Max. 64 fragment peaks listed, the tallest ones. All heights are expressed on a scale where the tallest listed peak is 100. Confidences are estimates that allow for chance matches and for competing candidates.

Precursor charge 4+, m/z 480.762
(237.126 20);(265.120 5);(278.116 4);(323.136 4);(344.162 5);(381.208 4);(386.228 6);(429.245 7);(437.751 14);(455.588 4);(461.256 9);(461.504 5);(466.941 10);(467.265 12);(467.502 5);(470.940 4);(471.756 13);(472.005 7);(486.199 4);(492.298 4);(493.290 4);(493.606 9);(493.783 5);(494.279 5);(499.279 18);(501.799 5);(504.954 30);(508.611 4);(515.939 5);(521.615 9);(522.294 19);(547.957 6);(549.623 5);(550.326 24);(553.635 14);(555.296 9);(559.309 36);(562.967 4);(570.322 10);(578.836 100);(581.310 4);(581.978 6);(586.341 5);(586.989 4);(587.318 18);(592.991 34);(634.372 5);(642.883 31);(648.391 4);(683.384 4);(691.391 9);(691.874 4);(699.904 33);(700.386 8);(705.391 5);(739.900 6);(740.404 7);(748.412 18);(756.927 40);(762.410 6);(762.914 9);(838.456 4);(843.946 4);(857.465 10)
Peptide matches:
1. [Acetyl]-TTYNNKGPKPERGRFL: 0.99
Modified residues: acetylation on the N-terminus; Molecular formula: C85H134N26O25; Bonds covered: 11 of 15; Protein match: 4-hydroxyphenylpyruvate dioxygenase (Hpd, P49429); Taxon: Mus musculus; Precursor neutral mass: 1919.019 Da; Order not shown by the fragments: P10-R12, G13-R14, F15-L16
Peak assignments: y10^2+ = 578.836, y13^2+ = 756.927, y14^3+ = 559.309, y15^3+ = 592.991, y12^2+ = 699.904, y11^2+ = 642.883, y13^3+ = 504.954, y9^2+ = 550.326, int. TY-CO = 237.126, y13-NH3^2+ = 748.412, int. ERGR = 499.279, y7^2+ = 437.751, y12^3+ = 466.941, y7-NH3 = 857.465, y10-NH3^2+ = 570.322, y12-NH3^2+ = 691.391, y10^3+ = 386.228, b14^3+ = 547.957, y11-NH3^2+ = 634.372, int. TY = 265.120, y8^2+ = 501.799, int. YN = 278.116, y8-NH3^2+ = 493.290, y4 = 492.298, y14^2+ = 838.456

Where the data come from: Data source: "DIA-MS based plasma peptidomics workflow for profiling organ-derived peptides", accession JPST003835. In terms of species, the sample is from Mus musculus. Conditions of this sample: material: liver; extract: endogenous peptide extract. The peptides went into the measurement without being digested by a protease. What were the spectra measured on? timsTOF HT.